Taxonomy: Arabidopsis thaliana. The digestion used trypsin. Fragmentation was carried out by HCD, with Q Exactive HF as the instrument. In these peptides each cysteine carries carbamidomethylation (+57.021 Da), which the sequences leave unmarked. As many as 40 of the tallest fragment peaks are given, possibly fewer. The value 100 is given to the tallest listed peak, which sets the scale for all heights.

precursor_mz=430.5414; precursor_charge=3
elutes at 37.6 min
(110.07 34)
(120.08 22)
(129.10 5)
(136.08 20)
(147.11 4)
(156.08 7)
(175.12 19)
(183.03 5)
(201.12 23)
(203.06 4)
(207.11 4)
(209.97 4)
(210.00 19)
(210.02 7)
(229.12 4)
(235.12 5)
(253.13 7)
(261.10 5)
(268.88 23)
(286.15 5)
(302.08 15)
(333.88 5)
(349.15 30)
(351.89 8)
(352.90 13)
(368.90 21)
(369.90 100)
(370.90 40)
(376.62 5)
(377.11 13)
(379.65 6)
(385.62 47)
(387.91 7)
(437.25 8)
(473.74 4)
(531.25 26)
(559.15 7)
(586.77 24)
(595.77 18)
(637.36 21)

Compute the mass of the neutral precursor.
Using (m/z − 1.00728) × 3, the mass is 1288.602 Da.

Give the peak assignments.
110.07 imm. H; 136.08 imm. Y; 175.12 y_1; 201.12 a_2; 229.12 b_2; 437.25 y_3; 473.74 y_8^2+; 531.25 y_9^2+; 586.77 y_10-18^2+; 595.77 y_10^2+; 637.36 y_5

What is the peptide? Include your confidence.
VEDDGHSIYVR (confidence 0.99)

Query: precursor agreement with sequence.
Since the calculated m/z is 430.5422, the error works out to -1.9 ppm.

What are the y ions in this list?
y1, y3, y5, y8, y9 and y10.